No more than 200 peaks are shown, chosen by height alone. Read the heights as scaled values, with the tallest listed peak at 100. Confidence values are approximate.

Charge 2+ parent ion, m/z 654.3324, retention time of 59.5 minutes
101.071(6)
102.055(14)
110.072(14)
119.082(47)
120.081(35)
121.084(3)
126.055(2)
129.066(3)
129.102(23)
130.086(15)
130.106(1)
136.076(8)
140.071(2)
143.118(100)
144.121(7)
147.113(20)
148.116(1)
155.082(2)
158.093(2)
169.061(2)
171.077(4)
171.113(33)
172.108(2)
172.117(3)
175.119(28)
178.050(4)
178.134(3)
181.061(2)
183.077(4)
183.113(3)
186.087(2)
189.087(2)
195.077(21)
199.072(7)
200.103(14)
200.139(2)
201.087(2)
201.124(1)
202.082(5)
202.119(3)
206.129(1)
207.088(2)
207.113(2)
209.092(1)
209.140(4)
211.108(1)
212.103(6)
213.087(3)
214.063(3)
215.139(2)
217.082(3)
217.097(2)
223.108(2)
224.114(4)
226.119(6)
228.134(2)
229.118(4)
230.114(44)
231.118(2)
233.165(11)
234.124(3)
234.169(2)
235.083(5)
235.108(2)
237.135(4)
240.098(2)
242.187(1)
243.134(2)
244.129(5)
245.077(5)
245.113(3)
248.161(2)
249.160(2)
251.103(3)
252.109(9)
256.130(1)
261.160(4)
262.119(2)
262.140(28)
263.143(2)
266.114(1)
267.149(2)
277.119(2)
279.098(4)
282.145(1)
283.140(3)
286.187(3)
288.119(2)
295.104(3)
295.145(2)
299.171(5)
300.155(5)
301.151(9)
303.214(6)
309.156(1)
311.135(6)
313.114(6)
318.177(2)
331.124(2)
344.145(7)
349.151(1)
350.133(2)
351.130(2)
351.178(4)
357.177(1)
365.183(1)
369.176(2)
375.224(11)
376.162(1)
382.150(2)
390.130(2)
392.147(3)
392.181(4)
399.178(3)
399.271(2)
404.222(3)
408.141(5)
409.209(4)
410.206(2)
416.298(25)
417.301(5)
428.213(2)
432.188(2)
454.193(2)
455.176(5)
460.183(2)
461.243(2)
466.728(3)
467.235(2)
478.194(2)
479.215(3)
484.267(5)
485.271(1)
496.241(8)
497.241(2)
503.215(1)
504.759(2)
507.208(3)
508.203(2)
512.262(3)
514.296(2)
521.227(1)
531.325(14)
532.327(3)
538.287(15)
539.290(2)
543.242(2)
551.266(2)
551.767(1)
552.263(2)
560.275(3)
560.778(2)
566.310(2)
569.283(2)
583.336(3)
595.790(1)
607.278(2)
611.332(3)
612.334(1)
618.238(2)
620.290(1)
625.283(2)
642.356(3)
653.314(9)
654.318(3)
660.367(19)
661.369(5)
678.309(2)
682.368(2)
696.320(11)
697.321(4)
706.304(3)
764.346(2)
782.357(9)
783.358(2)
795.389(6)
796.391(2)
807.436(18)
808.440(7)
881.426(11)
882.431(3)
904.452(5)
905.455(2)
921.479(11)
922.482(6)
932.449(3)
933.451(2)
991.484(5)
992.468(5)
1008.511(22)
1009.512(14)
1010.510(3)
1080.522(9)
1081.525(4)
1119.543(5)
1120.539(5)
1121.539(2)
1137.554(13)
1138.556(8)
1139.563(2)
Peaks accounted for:
- 175.119: y(1) +R
- 303.214: y(2) +K
- 416.298: y(3) +L
- 531.325: y(4) +D
- 660.367: y(5) +E
- 807.436: y(6) +F
- 404.222: y(6)++
- 921.479: y(7) +N
- 461.243: y(7)++
- 1008.511: y(8) +S
- 504.759: y(8)++
- 1137.554: y(9) +E
- 569.283: y(9)++
- 171.113: b(2) +GI
- 300.155: b(3) +E
- 158.093: y(1)-NH3
- 286.187: y(2)-NH3
- 399.271: y(3)-NH3
- 514.296: y(4)-NH3
- 642.356: y(5)-H2O
- 904.452: y(7)-NH3
- 991.484: y(8)-NH3
- 496.241: y(8)-NH3++
- 1119.543: y(9)-H2O
- 560.275: y(9)-H2O++
- 282.145: b(3)-H2O
- 369.176: b(4)-H2O
- 143.118: a(2)
- 313.114: internal ESN-H2O
- 331.124: internal ESN
- 349.151: internal SNF
- 392.147: internal FED
- 478.194: internal ESNF
- 102.055: immonium E
- 120.081: immonium F
- 121.084: immonium F isotope
- 144.121: a(2) isotope
- 172.117: b(2) isotope
- 417.301: y(3) isotope
- 532.327: y(4) isotope
- 560.778: y(9)-H2O++ isotope
- 661.369: y(5) isotope
- 808.440: y(6) isotope
- 905.455: y(7)-NH3 isotope
- 922.482: y(7) isotope
- 1009.512: y(8) isotope
- 1010.510: y(8) 2nd isotope
- 1120.539: y(9)-H2O isotope
- 1121.539: y(9)-H2O 2nd isotope
- 1138.556: y(9) isotope
- 1139.563: y(9) 2nd isotope
Possible sequences:
1. GIESNFEDLKR (0.99)
PTMs: none
Formula: C56H90N16O20
Calculated monoisotopic mass: 1306.6517 Da
Backbone bonds with an ion: 9 of 10
Source protein: Cytidylate kinase (cmk, P63805)
Residues the ladder does not order: G1-I2

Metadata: Sample source (organism): Staphylococcus aureus. Cells were lysed with lysostaphin and deoxycholate, reduced with TCEP, alkylated with chloroacetamide, precipitated with chloroform-methanol, digested with trypsin and desalted on C18. Analysis was by nanoLC reversed-phase C18 on a Q Exactive HF-X with nano-ESI. Sample conditions: strain: SA191REV (sequence type 239); material: cells; medium: LB. Digested with trypsin.